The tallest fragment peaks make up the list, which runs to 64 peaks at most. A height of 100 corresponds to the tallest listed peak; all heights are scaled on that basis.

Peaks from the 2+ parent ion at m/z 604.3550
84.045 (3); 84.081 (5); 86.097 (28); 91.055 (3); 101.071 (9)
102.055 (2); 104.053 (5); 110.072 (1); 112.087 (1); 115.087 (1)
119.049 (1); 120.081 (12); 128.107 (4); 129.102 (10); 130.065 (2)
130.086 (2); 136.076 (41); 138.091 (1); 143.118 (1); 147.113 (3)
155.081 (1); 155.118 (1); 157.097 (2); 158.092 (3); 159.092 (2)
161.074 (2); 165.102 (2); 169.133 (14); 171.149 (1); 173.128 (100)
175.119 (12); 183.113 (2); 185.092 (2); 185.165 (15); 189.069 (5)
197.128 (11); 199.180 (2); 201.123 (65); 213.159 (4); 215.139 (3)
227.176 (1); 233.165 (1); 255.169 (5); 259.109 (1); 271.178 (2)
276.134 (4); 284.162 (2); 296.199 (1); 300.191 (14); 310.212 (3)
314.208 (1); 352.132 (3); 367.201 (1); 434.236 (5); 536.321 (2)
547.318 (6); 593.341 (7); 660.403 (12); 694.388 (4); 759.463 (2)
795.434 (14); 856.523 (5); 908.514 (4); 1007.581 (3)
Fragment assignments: imm(L/I) = 86.097; imm(R-NH3) = 112.087; imm(F) = 120.081; y1-NH3 = 158.092; a2 = 173.128; y1 = 175.119; b2-H2O = 183.113; internal-VI-CO = 185.165; internal-IT-H2O = 197.128; b2 = 201.123; internal-VI = 213.159; internal-IT = 215.139; y2-NH3 = 271.178; internal-VIT-H2O = 296.199; b3 = 300.191; internal-VIT = 314.208; y4 = 536.321; y5 = 593.341; y6 = 694.388; y7 = 795.434; y8 = 908.514; y9 = 1007.581
Suggested sequence: TVVITTGTFLR (confident, 99%)
Mods: none
Elemental formula: C55H94N14O16
Theoretical neutral mass: 1206.6972 Da
Bond coverage: 7 of 10
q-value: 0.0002
From protein: tRNA uridine 5-carboxymethylaminomethyl modification enzyme MnmG (gidA, A0A0B6AUX7)
Protein positions: 151-161
Neutral mass: 1206.695 Da

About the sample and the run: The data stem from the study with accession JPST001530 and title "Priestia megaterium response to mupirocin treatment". Species sampled: Priestia megaterium NBRC 15308 = ATCC 14581. Sample conditions: strain: NBRC 15308 (ATCC 14581). Digestion of the proteins employed trypsin. Instrument | Q Exactive.